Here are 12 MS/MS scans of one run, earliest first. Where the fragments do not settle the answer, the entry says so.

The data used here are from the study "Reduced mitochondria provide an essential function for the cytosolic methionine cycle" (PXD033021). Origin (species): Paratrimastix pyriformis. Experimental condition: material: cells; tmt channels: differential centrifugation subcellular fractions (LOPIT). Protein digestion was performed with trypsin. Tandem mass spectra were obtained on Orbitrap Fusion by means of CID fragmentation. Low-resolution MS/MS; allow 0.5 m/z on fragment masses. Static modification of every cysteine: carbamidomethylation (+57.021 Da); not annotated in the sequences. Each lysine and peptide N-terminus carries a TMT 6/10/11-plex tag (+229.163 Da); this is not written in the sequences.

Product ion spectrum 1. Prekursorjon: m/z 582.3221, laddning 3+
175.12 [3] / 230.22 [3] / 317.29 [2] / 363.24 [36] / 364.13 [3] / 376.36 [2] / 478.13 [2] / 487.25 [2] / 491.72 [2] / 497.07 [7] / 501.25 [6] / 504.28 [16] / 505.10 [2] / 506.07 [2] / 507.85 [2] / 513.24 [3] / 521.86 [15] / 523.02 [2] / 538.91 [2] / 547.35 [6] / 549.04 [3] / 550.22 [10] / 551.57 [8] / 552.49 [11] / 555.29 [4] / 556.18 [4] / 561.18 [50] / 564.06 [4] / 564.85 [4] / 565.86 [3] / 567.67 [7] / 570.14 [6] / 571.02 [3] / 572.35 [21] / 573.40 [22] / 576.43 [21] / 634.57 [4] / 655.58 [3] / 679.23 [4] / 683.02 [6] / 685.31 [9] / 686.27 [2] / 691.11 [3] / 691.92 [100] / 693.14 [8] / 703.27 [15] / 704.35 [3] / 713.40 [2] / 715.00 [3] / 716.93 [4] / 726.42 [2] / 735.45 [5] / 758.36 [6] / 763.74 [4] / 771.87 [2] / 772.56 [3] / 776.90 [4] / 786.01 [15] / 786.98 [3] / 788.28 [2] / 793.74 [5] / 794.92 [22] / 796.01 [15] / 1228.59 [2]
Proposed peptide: SAIALSNRPQDSTR, secure, 99%
Formula: C69[13C]4H126N23[15N]O25
Calculated monoisotopic mass: 1743.9430 Da
Share of listed intensity explained: 58%
Cleavages seen: 10 of 13
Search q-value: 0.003
From protein: Signal recognition particle subunit SRP72 (PAPYR_2409, A0ABQ8UQB0)
Assignments:
- 691.92: b_11++
- 561.18: b_9-H2O++
- 363.24: y_3
- 576.43: precursor-H2O+++
- 572.35: b_4
- 521.86: b_8++ or y_9-H2O++
- 703.27: y_6
- 786.01: b_13++
- 685.31: b_5 or y_6-H2O
- 501.25: b_3
- 735.45: b_12++
- 776.90: b_13-H2O++
- 679.23: y_12++
- 175.12: y_1
- 704.35: y_6 iso1
- 715.00: y_13++
- 772.56: b_6
- 364.13: y_3 iso1
- 487.25: y_8++
- 317.29: b_1
- 478.13: y_4

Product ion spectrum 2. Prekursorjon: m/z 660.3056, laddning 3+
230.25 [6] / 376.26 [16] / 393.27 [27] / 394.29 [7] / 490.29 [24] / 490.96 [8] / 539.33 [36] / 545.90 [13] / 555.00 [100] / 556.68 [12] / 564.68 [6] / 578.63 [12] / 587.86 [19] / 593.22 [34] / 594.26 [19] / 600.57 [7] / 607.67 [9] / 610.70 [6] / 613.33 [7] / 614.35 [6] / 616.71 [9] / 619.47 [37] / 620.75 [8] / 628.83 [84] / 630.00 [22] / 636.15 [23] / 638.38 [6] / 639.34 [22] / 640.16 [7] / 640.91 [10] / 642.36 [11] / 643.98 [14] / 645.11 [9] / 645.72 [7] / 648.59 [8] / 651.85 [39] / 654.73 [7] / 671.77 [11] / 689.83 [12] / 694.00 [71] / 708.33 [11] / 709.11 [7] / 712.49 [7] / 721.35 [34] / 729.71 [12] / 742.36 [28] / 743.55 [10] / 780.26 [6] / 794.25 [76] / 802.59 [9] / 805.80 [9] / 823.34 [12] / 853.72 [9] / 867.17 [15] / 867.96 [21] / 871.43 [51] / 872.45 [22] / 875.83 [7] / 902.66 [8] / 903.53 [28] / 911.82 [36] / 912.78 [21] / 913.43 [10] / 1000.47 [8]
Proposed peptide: YYGEEERN(deam)DAEFAR, secure, 98%
Formula: C83[13C]4H124N21[15N]O31
Calculated monoisotopic mass: 1977.8907 Da
Share of listed intensity explained: 44%
Cleavages seen: 8 of 13
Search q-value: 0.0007
From protein: Phosphoglycerate kinase (PGK, A0SNX2)
Assignments:
- 555.00: y_9++
- 794.25: y_13++ or b_11++
- 694.00: b_9++
- 871.43: b_5
- 619.47: y_10++
- 593.22: y_5
- 742.36: b_4
- 393.27: y_3 or b_1
- 490.29: y_8++
- 872.45: b_5 iso1
- 376.26: y_3-NH3
- 545.90: y_9-H2O++
- 823.34: y_7
- 708.33: y_6
- 743.55: b_4 iso1
- 1000.47: b_6
- 613.33: b_3
- 712.49: y_12++

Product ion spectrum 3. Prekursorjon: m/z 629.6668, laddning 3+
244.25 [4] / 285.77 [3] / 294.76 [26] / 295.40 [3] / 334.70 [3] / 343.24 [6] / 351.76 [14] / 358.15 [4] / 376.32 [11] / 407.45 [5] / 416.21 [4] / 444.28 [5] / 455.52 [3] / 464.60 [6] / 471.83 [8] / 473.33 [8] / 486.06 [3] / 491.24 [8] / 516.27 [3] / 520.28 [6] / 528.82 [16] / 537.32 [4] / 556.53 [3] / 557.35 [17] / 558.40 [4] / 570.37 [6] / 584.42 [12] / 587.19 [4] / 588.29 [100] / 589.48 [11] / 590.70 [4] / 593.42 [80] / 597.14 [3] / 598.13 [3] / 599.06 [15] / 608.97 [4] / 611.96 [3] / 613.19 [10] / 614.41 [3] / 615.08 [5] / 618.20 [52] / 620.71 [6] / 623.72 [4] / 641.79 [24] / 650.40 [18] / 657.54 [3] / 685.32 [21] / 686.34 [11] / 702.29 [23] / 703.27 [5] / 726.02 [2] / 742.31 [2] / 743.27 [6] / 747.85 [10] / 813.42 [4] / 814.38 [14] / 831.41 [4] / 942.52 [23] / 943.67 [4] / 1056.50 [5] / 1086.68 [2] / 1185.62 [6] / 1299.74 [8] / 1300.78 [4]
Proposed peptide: DVLQQ(deam)QNENPDK, uncertain, 50%; DVLQ(deam)QQNENPDK, outside chance, 35%; DVLQQQ(deam)NENPDK, outside chance, 10%
These differ only in where the modification sits.
From protein: V-type proton ATPase subunit (PAPYR_3653, A0ABQ8UM46)
Assignments for the leading candidate:
- 588.29: y_3
- 593.42: b_8++
- 294.76: y_3++
- 641.79: b_9-H2O++ or b_9-NH3++
- 702.29: y_4
- 942.52: b_6
- 685.32: b_4
- 650.40: b_9++
- 557.35: b_3
- 351.76: y_4++
- 814.38: b_5
- 584.42: b_8-H2O++
- 686.34: b_4 iso1
- 376.32: y_1
- 589.48: y_3 iso1
- 747.85: b_11-H2O++ or b_11-NH3++
- 473.33: y_6++ or y_2-H2O
- 471.83: b_6++
- 491.24: y_2
- 1299.74: b_9
- 570.37: y_3-H2O
- 1185.62: b_8
- 444.28: b_2
- 703.27: y_4 iso1
- 1056.50: b_7
- 813.42: y_5-H2O
- 831.41: y_5
- 358.15: y_1-H2O
- 943.67: b_6 iso1
- 1300.78: b_9 iso1
- 537.32: y_7++
- 558.40: b_3 iso1

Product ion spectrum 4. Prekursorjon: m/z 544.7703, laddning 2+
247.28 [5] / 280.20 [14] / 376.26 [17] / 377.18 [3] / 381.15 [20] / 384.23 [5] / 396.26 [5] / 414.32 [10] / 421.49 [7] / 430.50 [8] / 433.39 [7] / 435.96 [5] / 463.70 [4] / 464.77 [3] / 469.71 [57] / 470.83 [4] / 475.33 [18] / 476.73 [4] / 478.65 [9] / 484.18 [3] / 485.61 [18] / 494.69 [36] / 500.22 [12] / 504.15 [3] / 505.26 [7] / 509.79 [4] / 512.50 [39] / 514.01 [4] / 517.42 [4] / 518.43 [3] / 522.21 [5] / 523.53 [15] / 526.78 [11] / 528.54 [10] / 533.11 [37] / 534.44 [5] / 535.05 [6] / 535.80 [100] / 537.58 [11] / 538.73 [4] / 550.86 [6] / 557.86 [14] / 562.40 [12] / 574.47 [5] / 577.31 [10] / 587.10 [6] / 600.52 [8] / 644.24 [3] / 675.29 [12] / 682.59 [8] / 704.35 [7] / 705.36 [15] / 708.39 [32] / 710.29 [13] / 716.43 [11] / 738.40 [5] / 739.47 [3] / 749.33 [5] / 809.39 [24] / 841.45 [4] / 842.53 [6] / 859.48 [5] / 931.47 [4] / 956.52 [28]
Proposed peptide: AIYMTM(ox)N, probable, 95%
Formula: C44[13C]4H78N9[15N]O14S2
Calculated monoisotopic mass: 1087.5245 Da
Share of listed intensity explained: 32%
Cleavages seen: 5 of 6
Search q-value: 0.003
From protein: V-type proton ATPase subunit a (PAPYR_10425, A0ABQ8U8U1)
Assignments:
- 535.80: precursor-H2O++
- 708.39: b_4
- 956.52: b_6
- 809.39: b_5
- 381.15: y_3
- 280.20: y_2
- 675.29: y_5
- 577.31: b_3
- 414.32: b_2
- 396.26: b_2-H2O

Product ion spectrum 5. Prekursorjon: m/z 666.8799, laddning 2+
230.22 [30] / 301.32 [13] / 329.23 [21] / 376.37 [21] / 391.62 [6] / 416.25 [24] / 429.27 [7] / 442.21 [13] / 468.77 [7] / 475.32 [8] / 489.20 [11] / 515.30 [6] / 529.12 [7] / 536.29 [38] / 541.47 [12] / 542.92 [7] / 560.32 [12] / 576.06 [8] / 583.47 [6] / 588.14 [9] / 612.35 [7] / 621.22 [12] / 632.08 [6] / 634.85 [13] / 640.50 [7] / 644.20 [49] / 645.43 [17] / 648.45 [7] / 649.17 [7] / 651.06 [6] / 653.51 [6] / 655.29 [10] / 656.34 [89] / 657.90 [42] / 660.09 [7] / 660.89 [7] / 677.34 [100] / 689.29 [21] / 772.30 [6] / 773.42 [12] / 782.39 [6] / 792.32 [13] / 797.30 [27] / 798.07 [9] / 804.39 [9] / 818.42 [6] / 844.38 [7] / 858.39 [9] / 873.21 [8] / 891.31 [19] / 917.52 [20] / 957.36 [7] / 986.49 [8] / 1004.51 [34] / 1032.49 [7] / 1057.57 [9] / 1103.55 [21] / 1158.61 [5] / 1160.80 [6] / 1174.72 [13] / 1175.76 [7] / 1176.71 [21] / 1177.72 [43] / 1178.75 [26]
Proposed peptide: VLVDGCLATR, secure, 99%
Formula: C54[13C]4H102N15[15N]O17S
Calculated monoisotopic mass: 1331.7434 Da
Share of listed intensity explained: 36%
Cleavages seen: 6 of 9
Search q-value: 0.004
From protein: Adenylyl cyclase-associated protein (PAPYR_7821, A0ABQ8UH99)
Assignments:
- 677.34: y_6
- 656.34: b_4
- 657.90: precursor-H2O++
- 1004.51: y_9
- 329.23: b_1
- 891.31: y_8
- 301.32: a_1
- 792.32: y_7
- 442.21: b_2 or y_4-H2O
- 541.47: b_3
- 1057.57: b_8
- 1158.61: b_9

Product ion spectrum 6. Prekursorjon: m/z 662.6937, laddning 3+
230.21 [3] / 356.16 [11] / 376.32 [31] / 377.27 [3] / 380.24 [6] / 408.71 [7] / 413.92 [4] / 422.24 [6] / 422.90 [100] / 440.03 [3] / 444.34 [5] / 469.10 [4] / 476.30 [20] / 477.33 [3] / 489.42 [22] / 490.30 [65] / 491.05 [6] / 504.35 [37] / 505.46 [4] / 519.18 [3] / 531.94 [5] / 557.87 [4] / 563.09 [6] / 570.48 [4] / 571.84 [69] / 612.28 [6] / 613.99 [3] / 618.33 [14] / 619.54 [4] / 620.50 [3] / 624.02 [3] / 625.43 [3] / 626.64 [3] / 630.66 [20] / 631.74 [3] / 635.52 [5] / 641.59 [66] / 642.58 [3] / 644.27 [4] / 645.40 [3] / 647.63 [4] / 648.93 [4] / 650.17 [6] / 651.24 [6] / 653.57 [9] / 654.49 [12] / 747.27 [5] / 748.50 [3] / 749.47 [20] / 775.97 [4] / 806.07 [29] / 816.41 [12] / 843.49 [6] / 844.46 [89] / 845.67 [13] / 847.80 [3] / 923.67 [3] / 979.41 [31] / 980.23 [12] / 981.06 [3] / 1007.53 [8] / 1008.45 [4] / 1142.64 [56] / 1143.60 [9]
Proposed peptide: TLPAM(ox)GYYPEQ(deam)IK, secure, 99%
Formula: C86[13C]8H146N16[15N]2O26S
Calculated monoisotopic mass: 1985.0585 Da
Share of listed intensity explained: 69%
Cleavages seen: 9 of 12
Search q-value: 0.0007
From protein: Cobalamin synthesis protein P47K (PAPYR_6463, A0ABQ8UME8)
Assignments:
- 422.90: y_5++
- 844.46: y_5
- 571.84: b_8++
- 490.30: b_7++
- 1142.64: b_8
- 504.35: y_6++
- 979.41: b_7
- 376.32: y_1
- 806.07: b_12++
- 489.42: y_2
- 749.47: b_11++
- 618.33: y_3
- 980.23: b_7 iso1
- 816.41: b_6
- 1143.60: b_8 iso1
- 1007.53: y_6
- 408.71: b_6++
- 612.28: b_4
- 747.27: y_4
- 444.34: b_2
- 1008.45: y_6 iso1
- 377.27: y_1 iso1

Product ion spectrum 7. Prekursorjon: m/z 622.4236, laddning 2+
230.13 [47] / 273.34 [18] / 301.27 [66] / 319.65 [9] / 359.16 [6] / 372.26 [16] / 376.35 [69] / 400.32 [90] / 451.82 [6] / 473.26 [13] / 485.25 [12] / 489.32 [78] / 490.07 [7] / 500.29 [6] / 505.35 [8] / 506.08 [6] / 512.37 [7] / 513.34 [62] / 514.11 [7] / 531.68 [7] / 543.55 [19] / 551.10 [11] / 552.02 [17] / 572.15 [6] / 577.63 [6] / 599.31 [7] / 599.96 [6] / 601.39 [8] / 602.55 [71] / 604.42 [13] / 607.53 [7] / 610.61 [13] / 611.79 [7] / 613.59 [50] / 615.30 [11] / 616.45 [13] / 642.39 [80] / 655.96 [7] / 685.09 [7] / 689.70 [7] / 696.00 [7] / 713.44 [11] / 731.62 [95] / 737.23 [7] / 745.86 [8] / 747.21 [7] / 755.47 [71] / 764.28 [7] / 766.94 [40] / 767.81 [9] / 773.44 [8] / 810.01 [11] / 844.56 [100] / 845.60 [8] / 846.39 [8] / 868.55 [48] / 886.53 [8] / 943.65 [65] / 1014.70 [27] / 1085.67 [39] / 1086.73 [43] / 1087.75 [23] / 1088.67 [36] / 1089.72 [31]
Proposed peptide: AVQ(deam)LLLK, outside chance, 35%; AVLQ(deam)LLK, outside chance, 35%; EALVLIK, outside chance, 30%
Assignments for the leading candidate:
- 844.56: y_5
- 400.32: b_2
- 642.39: b_4
- 489.32: y_2
- 755.47: b_5
- 602.55: y_3
- 376.35: y_1
- 301.27: b_1
- 943.65: y_6
- 613.59: precursor-H2O++
- 868.55: b_6
- 273.34: a_1
- 372.26: a_2
- 845.60: y_5 iso1
- 512.37: b_3-NH3
- 359.16: y_1-NH3

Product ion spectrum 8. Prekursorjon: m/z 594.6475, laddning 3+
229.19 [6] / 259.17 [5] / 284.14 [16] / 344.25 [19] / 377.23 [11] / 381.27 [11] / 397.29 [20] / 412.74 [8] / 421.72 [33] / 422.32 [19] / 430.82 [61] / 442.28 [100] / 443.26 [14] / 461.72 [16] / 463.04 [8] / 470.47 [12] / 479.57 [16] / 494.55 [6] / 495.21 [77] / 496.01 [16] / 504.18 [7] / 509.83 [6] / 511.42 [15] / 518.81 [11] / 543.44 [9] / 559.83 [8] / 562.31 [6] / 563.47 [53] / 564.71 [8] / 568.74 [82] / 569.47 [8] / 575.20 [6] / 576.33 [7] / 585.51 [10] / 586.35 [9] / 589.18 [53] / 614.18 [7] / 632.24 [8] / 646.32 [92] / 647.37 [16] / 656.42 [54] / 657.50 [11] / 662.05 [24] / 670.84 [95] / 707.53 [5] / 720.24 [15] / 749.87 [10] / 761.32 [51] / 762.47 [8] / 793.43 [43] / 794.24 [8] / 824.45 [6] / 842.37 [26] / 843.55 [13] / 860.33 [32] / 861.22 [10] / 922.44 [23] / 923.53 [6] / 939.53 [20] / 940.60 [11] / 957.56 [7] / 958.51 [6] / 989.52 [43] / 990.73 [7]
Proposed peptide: STDEVVEFGFPLGR, secure, 99%
Formula: C78[13C]4H125N18[15N]O25
Calculated monoisotopic mass: 1780.9199 Da
Share of listed intensity explained: 61%
Cleavages seen: 5 of 13
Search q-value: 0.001
From protein: Transmembrane 9 superfamily member (PAPYR_7008, A0ABQ8UI02)
Assignments:
- 442.28: y_4
- 670.84: b_10++
- 646.32: y_6
- 568.74: b_8++
- 495.21: b_7++
- 430.82: b_6++
- 761.32: b_5
- 793.43: y_7
- 989.52: b_7
- 860.33: b_6
- 842.37: b_6-H2O
- 922.44: y_8
- 397.29: y_7++
- 461.72: y_8++
- 647.37: y_6 iso1
- 511.42: y_9++
- 443.26: y_4 iso1
- 843.55: b_6-H2O iso1
- 381.27: b_5++
- 861.22: b_6 iso1
- 762.47: b_5 iso1
- 794.24: y_7 iso1
- 559.83: b_8-H2O++
- 923.53: y_8 iso1

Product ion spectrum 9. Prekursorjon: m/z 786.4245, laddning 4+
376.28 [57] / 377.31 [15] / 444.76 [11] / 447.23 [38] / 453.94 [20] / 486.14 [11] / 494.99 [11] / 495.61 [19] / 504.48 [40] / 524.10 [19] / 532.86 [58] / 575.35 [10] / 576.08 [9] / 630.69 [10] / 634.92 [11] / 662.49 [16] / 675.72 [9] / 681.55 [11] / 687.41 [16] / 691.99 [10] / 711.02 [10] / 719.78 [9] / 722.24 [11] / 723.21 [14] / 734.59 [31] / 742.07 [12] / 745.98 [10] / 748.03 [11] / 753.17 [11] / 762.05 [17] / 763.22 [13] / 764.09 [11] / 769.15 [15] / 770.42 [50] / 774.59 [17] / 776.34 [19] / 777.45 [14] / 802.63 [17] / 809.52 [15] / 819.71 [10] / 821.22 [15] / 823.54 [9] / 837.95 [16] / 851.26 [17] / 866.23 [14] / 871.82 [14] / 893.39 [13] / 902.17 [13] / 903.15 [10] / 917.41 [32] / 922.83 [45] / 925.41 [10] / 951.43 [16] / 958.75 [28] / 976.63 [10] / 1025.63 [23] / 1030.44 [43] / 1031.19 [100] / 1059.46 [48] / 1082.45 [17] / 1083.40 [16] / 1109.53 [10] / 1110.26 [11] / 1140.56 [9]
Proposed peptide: YSLETTTGPEPVVAGAIFQSTTSQAK selected as M+1, secure, 99%
Formula: C134[13C]8H227N31[15N]2O46
Calculated monoisotopic mass: 3140.6647 Da
Share of listed intensity explained: 40%
Cleavages seen: 16 of 25
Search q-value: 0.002
From protein: Adhesin domain-containing protein (PAPYR_2021, A0ABQ8USE1)
Assignments:
- 376.28: y_1
- 770.42: y_13++
- 1059.46: y_19++
- 1030.44: y_18++
- 447.23: y_2
- 917.41: y_16++
- 734.59: y_12++
- 958.75: b_17++
- 1025.63: b_7
- 802.63: b_13++
- 1082.45: b_8
- 837.95: b_14++
- 662.49: y_4
- 951.43: y_7
- 377.31: y_1 iso1
- 902.17: b_16++
- 722.24: b_4
- 1109.53: y_20++
- 575.35: y_3
- 819.71: y_14++
- 823.54: b_5

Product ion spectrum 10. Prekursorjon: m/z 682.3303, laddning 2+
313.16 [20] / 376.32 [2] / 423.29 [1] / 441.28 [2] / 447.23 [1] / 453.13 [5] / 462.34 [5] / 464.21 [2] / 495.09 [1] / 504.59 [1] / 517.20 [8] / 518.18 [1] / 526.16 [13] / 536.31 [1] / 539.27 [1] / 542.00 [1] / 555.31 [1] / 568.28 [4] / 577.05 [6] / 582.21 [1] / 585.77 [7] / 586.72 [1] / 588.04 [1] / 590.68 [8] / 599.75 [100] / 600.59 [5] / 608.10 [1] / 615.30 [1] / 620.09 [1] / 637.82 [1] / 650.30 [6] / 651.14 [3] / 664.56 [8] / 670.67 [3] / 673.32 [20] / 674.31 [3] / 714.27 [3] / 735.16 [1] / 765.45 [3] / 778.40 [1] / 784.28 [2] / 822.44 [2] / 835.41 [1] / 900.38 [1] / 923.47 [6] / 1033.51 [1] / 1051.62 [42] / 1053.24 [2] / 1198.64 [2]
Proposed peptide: AYWDGTQFF, secure, 99%
Formula: C64[13C]4H87N12[15N]O17
Calculated monoisotopic mass: 1362.6447 Da
Share of listed intensity explained: 35%
Cleavages seen: 6 of 8
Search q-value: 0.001
From protein: DNA ligase (PAPYR_9787, A0ABQ8U7K5)
Assignments:
- 1051.62: b_7
- 673.32: precursor-H2O++
- 313.16: y_2
- 650.30: b_3
- 923.47: b_6
- 714.27: y_6
- 765.45: b_4
- 651.14: b_3 iso1
- 441.28: y_3
- 822.44: b_5
- 1198.64: b_8

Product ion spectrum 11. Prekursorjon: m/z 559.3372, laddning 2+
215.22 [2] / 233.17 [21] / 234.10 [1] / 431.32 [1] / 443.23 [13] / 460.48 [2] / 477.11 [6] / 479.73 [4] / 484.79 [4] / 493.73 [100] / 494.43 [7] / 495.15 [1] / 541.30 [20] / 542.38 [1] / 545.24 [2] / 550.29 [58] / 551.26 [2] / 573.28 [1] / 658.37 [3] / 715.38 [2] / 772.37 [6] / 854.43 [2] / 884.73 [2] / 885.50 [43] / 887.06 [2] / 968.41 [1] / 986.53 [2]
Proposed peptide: SLDLGGLTL, secure, 99%
Formula: C47[13C]4H89N10[15N]O16
Calculated monoisotopic mass: 1116.6593 Da
Share of listed intensity explained: 49%
Cleavages seen: 6 of 8
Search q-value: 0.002
Assignments:
- 550.29: precursor-H2O++
- 885.50: b_7
- 233.17: y_2
- 443.23: y_5-NH3 or b_7++
- 772.37: b_6
- 658.37: b_4
- 545.24: b_3
- 715.38: b_5
- 986.53: b_8

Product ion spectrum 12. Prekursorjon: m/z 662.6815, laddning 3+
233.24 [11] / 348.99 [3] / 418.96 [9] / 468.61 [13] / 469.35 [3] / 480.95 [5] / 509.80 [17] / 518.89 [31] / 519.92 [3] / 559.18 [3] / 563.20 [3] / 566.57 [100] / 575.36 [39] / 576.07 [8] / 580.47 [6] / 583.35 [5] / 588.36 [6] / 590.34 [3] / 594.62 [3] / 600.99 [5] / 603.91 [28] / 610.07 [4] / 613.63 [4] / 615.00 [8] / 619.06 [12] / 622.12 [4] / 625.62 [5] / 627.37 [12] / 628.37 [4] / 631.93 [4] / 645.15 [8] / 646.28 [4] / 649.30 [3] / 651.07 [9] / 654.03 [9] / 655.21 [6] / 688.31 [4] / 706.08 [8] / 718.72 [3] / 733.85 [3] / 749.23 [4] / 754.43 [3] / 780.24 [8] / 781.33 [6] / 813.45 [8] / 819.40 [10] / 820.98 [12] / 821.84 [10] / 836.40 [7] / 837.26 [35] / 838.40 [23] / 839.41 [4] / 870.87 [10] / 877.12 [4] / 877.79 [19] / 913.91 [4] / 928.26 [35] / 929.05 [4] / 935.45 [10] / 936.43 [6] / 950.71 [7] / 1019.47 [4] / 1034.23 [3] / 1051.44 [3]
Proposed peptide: NDYTLVTIGDDGFLTL, probable, 90%
Formula: C87[13C]4H141N18[15N]O30
Calculated monoisotopic mass: 1985.0196 Da
Share of listed intensity explained: 58%
Cleavages seen: 9 of 15
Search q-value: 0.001
From protein: Eukaryotic translation initiation factor 5A (PAPYR_5314, A0ABQ8UHU4)
Assignments:
- 566.57: b_8-H2O++
- 575.36: b_8++
- 928.26: b_15++
- 837.26: y_8
- 518.89: b_7++
- 603.91: b_9++
- 838.40: y_8 iso1
- 877.79: b_14++
- 820.98: b_13++
- 233.24: y_2
- 935.45: b_6
- 819.40: b_5-NH3 or y_8-H2O
- 780.24: y_7
- 836.40: b_5
- 936.43: b_6 iso1
- 1019.47: b_7-NH3
- 622.12: b_3
- 1051.44: y_10